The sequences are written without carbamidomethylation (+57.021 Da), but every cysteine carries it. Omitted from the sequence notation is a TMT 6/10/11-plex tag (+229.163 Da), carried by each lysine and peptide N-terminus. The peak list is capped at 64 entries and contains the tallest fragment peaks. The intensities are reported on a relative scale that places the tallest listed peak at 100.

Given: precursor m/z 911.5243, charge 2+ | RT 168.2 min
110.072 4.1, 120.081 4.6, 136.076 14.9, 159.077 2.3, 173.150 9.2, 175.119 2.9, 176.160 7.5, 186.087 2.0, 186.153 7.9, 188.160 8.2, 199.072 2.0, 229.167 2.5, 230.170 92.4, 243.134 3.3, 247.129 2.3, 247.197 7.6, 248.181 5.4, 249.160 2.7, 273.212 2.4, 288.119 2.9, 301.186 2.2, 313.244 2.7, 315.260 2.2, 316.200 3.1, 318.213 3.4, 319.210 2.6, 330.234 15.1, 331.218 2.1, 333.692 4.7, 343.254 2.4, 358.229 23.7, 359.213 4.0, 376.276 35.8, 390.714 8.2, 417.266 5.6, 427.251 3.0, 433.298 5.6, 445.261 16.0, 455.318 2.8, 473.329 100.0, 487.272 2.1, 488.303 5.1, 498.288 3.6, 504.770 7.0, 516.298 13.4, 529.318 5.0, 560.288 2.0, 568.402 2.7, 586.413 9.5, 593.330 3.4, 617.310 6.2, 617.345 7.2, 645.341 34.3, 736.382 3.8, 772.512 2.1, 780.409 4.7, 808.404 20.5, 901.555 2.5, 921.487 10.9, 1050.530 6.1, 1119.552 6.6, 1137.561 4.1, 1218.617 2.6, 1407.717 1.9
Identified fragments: imm(Y) 136.076 | int(SA) 159.077 | cleaved tag 230.170 | int(IE) 243.134 | int(SAE) 288.119 | a1 330.234 | b1 358.229 | y1 376.276 | a2 417.266 | b2-H2O 427.251 | b2 445.261 | y2-H2O 455.318 | y2 473.329 | a3 488.303 | b3-H2O 498.288 | b3 516.298 | y3-H2O 568.402 | y3 586.413 | a4 617.345 | b4 645.341 | y5 772.512 | a5 780.409 | b5 808.404 | y6 901.555 | b6 921.487 | b7 1050.530 | b8-H2O 1119.552 | b8 1137.561 | b9-H2O 1218.617
Top candidate: QSAEYIESVLPK
Confidence: 0.99
Elemental formula: C77[13C]8H138N16[15N]2O25; Share of listed intensity explained: 76%; Cleavages seen: 11 of 11; Protein's organism: Emiliania huxleyi

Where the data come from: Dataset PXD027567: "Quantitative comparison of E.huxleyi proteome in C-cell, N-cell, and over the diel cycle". The sample derives from Emiliania huxleyi. Protein cleavage by trypsin. Acquired on Q Exactive HF with HCD.